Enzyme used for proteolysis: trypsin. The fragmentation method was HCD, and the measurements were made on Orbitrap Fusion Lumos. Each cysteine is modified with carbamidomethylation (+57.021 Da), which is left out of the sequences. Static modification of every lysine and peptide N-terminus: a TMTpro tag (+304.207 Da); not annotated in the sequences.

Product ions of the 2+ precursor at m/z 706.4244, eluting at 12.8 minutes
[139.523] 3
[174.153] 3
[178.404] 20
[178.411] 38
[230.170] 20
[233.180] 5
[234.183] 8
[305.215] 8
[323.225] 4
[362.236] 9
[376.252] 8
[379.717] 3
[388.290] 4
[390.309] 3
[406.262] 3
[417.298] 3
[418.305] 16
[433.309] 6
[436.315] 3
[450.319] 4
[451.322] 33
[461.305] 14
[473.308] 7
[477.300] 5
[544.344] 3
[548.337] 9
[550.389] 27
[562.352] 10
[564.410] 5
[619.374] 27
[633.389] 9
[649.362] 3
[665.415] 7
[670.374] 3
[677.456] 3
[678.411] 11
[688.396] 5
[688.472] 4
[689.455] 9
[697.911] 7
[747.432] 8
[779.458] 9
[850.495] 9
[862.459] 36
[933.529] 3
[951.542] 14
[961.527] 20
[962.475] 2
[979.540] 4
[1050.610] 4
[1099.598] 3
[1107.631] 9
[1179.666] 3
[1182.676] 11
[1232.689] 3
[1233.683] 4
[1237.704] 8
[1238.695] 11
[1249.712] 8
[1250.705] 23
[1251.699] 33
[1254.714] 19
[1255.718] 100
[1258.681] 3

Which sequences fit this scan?
1) GVTANDVK (0.99)

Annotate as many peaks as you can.
305.215: intact tag; 362.236: b1; 433.309: a2; 451.322: y1; 461.305: b2; 544.344: b3-H2O; 550.389: y2; 562.352: b3; 633.389: b4; 665.415: y3; 697.911: precursor-NH3^2; 747.432: b5; 779.458: y4; 850.495: y5; 862.459: b6; 933.529: y6-H2O; 951.542: y6; 961.527: b7; 1050.610: y7

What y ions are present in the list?
y1, y2, y3, y4, y5, y6 and y7.